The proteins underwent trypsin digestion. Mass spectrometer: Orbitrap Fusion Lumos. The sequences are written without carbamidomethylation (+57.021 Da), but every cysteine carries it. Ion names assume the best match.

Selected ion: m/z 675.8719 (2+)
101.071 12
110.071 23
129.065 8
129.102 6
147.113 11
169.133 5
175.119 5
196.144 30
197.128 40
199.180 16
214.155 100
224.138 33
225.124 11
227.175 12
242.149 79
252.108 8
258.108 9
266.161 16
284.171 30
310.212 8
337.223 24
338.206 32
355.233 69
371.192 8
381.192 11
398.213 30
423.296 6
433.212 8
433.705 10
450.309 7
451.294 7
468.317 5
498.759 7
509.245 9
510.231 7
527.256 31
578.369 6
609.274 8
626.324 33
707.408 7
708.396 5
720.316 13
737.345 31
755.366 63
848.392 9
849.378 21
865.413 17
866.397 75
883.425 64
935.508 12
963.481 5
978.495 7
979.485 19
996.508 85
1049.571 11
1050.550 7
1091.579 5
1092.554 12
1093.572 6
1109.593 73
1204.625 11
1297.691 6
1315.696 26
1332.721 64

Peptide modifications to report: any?
No.

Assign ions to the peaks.
| m/z | ion |
|---|---|
| 147.113 | y1 |
| 284.171 | y2 |
| 398.213 | y3 |
| 527.256 | y4 |
| 626.324 | y5 |
| 755.366 | y6 |
| 883.425 | y7 |
| 996.508 | y8 |
| 498.759 | y8^2 |
| 1109.593 | y9 |
| 242.149 | b2 |
| 355.233 | b3 |
| 468.317 | b4 |
| 1204.625 | b10 |
| 129.102 | y1-H2O |
| 266.161 | y2-H2O |
| 509.245 | y4-H2O |
| 510.231 | y4-NH3 |
| 865.413 | y7-H2O |
| 866.397 | y7-NH3 |
| 433.212 | y7-H2O^2 |
| 433.705 | y7-NH3^2 |
| 978.495 | y8-H2O |
| 979.485 | y8-NH3 |
| 1091.579 | y9-H2O |
| 224.138 | b2-H2O |
| 225.124 | b2-NH3 |
| 337.223 | b3-H2O |
| 338.206 | b3-NH3 |
| 450.309 | b4-H2O |
| 451.294 | b4-NH3 |
| 578.369 | b5-H2O |
| 707.408 | b6-H2O |
| 708.396 | b6-NH3 |
| 1050.550 | b9-NH3 |
| 101.071 | a1 |
| 214.155 | a2 |
| 199.180 | internal LL-CO |
| 227.175 | internal LL |
| 252.108 | internal NH |
| 258.108 | internal QE |
| 371.192 | internal LQE |
| 110.071 | Imm-H |

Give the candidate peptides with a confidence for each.
QLLLQEVENHK
Estimated probability: 0.99

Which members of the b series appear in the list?
b2, b3, b4 and b10.

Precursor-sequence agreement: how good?
With a calculated m/z of 675.8724, the error comes to -0.8 ppm.